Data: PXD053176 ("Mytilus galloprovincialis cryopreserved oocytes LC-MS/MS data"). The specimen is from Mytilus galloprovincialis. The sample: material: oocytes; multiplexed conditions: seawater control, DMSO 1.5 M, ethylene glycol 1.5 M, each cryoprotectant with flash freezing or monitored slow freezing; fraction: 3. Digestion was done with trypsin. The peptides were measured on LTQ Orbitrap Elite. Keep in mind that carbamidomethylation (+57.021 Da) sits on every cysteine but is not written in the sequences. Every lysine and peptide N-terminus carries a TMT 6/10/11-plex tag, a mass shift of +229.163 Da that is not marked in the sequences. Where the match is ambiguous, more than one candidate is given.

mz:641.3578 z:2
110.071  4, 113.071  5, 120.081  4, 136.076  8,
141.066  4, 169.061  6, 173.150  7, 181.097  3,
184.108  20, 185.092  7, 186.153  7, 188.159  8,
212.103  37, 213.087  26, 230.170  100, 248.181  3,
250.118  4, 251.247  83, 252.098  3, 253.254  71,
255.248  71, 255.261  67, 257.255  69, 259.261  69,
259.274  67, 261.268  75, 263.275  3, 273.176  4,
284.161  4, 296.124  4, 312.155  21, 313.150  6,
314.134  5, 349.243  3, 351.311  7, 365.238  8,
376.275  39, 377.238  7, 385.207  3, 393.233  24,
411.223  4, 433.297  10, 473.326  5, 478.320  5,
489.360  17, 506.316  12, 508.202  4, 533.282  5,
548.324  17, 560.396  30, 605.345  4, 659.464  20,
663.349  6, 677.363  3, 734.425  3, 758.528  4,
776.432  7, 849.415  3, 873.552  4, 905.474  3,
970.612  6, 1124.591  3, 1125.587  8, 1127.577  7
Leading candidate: FLDEN(+0.98)GK (speculative); or FIDEN(+0.98)GK (speculative)
Neutral mass: 1280.701 Da
Assigned peaks for the first candidate: 120.081 = imm. F | 230.170 = tag ion | 349.243 = a1 | 376.275 = y1 | 377.238 = b1 | 433.297 = y2 | 548.324 = y3 | 605.345 = b3 | 677.363 = y4 | 849.415 = b5 | 905.474 = y6